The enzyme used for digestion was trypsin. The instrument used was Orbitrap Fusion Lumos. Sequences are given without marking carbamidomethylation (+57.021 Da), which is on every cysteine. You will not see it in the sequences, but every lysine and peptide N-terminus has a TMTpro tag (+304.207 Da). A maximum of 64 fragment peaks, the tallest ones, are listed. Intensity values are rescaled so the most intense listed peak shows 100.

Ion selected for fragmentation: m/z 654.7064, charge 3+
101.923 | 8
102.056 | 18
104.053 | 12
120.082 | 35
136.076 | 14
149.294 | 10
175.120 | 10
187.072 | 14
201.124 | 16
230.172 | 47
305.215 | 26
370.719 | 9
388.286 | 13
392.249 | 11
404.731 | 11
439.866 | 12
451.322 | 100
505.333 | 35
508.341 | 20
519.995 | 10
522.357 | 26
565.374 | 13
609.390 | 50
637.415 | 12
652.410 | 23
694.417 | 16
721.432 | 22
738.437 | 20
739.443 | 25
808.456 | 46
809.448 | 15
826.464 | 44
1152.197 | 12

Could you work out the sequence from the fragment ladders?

A precursor at m/z 654.7064 with charge 3+ means a neutral mass of 1961.097 Da.

The y-ion series, read from the C-terminus, with a start of 19.018 (water plus a proton):
y1 451.322: +432.304 = K(+304.21)
y2 522.357: +71.035 = A
y3 609.390: +87.033 = S
y4 738.437: +129.047 = E
Last y ion to MH+: 1223.67 = residues not identified by this step

The b ladder begins at 1.007 (a proton) and is read from the N-terminus:
b1 392.249: +391.242 = S with the terminal +304.21
b2 505.333: +113.084 = L/I
b3 652.410: +147.077 = F
b4 739.443: +87.033 = S
b5 826.464: +87.021 = S

From b 826.464, y 738.437 and the neutral mass: 398.21 = residues not identified by this step

What the steps support is SLFSS<398.21>ESAK; they leave the rest open. Leu and Ile weigh the same, so both are written L.

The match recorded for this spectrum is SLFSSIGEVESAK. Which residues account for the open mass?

398.21: IGEV, 398.217 by calculation
The whole peptide comes to 1961.097 Da, against 1961.097 measured.

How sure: confident
Fragment ions: 451.322 -> y1, 522.357 -> y2, 609.390 -> y3, 738.437 -> y4, 392.249 -> b1, 505.333 -> b2, 652.410 -> b3, 739.443 -> b4, 826.464 -> b5, 721.432 -> b4-H2O, 808.456 -> b5-H2O, 187.072 -> internal GE, 201.124 -> internal SI, 102.056 -> immonium E, 120.082 -> immonium F, 305.215 -> whole tag